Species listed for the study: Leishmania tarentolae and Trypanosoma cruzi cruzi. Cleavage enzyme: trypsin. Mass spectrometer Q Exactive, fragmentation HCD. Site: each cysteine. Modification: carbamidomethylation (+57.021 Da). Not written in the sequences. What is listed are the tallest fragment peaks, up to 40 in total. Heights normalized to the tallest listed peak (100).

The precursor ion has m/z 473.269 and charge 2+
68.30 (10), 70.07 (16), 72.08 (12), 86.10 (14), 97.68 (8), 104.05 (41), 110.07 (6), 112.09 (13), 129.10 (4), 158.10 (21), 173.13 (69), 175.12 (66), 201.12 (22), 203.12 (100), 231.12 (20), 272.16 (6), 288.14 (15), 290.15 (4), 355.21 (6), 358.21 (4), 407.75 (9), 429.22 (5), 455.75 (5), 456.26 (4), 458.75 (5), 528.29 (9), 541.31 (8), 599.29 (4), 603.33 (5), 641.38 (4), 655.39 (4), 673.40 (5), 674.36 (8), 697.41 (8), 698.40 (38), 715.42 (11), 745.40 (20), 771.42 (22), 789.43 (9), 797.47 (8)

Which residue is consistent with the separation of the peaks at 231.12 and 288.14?
Difference 57.02, in line with glycine (G) (residue mass 57.02).

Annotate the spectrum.
y1 +R = 175.12; y2 +D = 290.15; y6 = 715.42; y6^2 = 358.21; y7^2 +V = 407.75; b2 +MV = 231.12; b3 +G = 288.14; b7 = 771.42; y3-NH3 = 429.22; y4-NH3 = 528.29; y5-NH3 = 641.38; y6-H2O = 697.41; y6-NH3 = 698.40; y7-NH3 = 797.47; a2 = 203.12; immonium V = 72.08; immonium L/I = 86.10; immonium M = 104.05; immonium R-NH3 = 112.09

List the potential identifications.
1) MVGLVRDR [confident]
Looks chimeric with: SLAAFTHAK, 2+, precursor 473.26. Ions: b2 = 201.12; b3 = 272.16; y3 = 355.21; y4 = 456.26; y5 = 603.33; y6 = 674.36; y7 = 745.40